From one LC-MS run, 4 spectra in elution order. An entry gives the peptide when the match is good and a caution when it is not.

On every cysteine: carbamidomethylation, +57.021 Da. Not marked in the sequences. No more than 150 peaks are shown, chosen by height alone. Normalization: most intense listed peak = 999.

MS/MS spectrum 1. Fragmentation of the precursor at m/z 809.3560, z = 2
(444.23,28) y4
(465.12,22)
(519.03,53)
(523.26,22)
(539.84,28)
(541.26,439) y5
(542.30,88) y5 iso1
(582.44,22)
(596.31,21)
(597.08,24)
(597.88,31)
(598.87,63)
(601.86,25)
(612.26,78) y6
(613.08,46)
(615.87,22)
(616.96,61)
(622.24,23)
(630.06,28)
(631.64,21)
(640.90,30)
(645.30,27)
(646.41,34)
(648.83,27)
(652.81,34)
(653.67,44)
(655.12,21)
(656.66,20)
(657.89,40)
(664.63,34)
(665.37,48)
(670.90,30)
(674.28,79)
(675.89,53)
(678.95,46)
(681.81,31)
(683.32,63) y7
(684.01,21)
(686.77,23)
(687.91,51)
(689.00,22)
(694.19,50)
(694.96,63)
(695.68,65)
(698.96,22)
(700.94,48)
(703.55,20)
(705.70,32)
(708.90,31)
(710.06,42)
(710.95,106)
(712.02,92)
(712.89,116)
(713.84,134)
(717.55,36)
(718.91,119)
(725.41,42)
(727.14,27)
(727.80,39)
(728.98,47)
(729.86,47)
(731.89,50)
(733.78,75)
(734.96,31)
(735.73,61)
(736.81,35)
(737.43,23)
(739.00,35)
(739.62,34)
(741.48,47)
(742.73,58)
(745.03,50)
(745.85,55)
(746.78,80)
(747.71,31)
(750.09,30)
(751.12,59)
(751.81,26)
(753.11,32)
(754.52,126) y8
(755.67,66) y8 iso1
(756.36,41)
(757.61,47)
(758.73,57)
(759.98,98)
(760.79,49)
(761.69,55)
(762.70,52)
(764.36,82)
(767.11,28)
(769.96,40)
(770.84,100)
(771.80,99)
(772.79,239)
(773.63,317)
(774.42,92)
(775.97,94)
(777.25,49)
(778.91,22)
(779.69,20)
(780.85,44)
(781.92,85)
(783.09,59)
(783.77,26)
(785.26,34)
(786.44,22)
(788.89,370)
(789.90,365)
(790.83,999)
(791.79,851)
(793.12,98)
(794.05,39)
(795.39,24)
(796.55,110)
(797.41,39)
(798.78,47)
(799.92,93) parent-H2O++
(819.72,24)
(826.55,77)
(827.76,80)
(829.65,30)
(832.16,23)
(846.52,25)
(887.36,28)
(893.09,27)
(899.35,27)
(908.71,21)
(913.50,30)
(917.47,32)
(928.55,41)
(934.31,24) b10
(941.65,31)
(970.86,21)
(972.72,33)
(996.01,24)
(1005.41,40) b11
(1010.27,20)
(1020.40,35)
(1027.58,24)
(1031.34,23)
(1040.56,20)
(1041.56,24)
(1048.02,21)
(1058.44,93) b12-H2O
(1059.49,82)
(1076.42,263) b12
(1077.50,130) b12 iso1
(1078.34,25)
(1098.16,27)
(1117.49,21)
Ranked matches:
- SGEDSSNDAAAAPPAEK via the M+1 peak	doubtful

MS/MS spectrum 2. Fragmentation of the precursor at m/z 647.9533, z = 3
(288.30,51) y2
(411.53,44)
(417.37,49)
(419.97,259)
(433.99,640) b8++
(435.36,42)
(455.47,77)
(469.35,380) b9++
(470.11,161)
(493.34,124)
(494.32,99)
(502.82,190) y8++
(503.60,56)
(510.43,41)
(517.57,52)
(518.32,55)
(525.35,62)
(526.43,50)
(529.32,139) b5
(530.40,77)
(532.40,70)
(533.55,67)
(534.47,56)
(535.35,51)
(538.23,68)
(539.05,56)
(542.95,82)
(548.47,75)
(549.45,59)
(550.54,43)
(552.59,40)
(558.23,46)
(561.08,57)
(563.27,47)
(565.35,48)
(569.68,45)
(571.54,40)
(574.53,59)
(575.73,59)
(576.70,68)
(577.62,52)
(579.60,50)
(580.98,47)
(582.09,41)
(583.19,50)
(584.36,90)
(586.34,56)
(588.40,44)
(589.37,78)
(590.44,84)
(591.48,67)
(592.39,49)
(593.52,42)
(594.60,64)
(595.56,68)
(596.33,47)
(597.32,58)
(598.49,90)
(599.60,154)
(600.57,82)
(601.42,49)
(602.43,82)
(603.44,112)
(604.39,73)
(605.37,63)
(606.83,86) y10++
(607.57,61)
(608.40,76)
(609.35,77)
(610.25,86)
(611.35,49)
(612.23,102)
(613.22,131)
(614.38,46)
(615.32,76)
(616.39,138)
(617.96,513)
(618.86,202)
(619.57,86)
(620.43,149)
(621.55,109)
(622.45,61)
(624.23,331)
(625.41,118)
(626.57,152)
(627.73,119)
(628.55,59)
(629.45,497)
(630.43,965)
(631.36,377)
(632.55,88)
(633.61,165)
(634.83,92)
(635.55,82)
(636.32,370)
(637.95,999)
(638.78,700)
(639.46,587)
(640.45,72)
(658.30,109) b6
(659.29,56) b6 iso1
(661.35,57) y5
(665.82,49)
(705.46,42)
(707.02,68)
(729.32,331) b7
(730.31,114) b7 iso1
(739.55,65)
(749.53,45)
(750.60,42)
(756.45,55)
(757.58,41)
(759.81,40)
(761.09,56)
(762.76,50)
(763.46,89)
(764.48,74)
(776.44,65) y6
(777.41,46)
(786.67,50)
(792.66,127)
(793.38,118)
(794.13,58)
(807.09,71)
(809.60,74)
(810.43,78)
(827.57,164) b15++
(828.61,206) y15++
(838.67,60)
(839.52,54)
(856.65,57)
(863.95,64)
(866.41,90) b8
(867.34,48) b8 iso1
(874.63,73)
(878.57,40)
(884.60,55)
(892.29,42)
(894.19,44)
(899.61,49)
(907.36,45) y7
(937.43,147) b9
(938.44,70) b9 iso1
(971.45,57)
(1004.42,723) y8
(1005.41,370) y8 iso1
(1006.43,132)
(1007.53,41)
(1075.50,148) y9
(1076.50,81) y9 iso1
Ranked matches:
- REGADEAHAPMDEDELR via the M+1 peak	confident
Theoretical neutral mass: 1939.8330 Da | Stretches of unproven order: R1-E2, G3-D5, E13-E15, L16-R17

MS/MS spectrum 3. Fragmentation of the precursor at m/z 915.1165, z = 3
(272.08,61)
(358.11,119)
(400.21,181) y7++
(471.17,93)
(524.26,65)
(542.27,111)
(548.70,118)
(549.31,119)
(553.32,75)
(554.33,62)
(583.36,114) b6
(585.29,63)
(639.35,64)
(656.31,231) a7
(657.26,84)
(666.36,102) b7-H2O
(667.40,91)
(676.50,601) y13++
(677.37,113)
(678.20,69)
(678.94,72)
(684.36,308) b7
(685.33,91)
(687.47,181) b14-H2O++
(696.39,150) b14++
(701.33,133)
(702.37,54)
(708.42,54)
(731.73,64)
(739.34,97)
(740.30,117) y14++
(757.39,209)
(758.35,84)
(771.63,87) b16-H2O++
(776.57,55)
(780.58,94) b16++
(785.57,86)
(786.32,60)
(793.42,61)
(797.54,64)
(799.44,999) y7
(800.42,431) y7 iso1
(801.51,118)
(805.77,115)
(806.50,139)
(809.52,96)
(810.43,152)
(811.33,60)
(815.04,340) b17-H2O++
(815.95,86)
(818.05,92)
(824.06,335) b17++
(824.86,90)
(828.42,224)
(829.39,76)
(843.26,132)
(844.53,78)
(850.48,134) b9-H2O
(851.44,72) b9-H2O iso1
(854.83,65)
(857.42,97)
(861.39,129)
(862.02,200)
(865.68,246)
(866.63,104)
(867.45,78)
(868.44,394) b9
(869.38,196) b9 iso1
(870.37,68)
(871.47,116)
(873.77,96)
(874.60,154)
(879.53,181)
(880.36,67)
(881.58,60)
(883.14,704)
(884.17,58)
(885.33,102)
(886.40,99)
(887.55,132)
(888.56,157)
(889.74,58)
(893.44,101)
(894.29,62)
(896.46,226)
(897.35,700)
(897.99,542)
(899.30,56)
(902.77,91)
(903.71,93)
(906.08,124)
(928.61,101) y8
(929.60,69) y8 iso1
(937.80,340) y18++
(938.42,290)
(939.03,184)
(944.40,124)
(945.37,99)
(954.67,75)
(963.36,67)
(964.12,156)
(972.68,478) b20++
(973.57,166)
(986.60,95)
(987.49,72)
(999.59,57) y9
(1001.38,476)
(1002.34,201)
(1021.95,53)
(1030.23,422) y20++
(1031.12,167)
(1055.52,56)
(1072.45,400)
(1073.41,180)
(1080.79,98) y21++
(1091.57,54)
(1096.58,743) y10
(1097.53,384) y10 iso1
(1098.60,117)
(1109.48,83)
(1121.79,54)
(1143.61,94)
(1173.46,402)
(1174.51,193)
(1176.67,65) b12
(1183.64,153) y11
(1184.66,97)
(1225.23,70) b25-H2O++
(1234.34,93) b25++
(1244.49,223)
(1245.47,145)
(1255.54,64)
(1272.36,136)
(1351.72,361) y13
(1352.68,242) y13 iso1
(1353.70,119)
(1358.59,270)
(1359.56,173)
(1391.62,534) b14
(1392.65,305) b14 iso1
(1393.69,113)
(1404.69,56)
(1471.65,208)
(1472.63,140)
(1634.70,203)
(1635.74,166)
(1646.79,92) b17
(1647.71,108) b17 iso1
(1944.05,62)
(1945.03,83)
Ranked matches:
- HAATTTTPSPPNSQPASPAEPPETVTR via the M+1 peak	fairly confident
Theoretical neutral mass: 2741.3257 Da | Stretches of unproven order: H1-T6, P8-S9, P10-N12, P15-A16, P21-V25, T26-R27

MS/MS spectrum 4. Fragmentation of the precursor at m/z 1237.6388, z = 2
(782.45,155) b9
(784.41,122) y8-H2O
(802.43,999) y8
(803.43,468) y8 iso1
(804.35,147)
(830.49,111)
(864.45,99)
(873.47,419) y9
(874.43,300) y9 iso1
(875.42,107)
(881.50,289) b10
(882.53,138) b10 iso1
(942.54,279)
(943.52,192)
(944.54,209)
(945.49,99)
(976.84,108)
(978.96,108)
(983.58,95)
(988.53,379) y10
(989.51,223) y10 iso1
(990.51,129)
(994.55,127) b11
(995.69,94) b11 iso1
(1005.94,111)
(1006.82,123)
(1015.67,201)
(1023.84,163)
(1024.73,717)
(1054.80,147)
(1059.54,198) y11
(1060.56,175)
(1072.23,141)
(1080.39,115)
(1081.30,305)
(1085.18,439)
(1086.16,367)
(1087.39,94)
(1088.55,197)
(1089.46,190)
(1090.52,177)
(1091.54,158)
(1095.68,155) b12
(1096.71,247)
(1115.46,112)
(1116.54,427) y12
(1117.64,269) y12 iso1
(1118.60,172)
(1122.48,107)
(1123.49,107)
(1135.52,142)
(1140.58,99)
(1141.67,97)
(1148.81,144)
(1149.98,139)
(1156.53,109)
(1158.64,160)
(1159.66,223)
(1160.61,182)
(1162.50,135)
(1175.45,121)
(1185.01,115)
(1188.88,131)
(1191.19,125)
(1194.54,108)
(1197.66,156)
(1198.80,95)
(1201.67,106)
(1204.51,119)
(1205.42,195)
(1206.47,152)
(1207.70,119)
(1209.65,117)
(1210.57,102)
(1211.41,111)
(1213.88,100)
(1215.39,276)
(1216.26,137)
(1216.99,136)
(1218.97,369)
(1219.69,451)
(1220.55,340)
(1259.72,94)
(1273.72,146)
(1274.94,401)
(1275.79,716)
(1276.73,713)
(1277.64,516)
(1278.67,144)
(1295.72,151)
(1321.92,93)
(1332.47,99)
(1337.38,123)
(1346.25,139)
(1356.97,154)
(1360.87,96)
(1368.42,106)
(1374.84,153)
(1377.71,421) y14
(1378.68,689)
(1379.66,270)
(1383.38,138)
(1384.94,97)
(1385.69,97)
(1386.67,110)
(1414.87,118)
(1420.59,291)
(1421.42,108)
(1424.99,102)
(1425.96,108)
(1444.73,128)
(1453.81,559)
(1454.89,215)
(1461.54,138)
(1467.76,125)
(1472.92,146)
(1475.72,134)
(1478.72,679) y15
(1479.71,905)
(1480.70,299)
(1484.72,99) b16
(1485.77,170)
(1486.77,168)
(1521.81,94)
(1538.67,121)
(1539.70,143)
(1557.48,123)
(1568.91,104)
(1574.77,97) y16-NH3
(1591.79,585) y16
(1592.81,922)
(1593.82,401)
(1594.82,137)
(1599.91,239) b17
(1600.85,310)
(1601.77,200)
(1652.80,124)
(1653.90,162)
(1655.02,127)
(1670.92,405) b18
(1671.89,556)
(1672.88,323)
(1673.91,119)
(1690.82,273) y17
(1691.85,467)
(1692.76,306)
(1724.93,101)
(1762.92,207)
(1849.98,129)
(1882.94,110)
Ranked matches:
- GLAALPTSAVLTTCGADAPSASELAK via the M+2 peak	fairly confident
Theoretical neutral mass: 2471.2578 Da | Stretches of unproven order: G1-A9, T13-C14, P19-K26

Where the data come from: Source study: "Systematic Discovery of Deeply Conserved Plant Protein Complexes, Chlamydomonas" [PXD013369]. Origin (species): Chlamydomonas reinhardtii. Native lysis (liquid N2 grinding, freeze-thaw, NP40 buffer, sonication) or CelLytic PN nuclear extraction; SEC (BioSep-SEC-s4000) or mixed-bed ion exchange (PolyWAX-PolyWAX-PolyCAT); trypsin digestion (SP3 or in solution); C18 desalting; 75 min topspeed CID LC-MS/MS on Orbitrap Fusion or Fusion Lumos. The sample: run type: fraction series; material: whole cells; fraction: 50. Protease: trypsin. The spectra were recorded with CID fragmentation. MS2 resolution: low (0.5 m/z tolerance).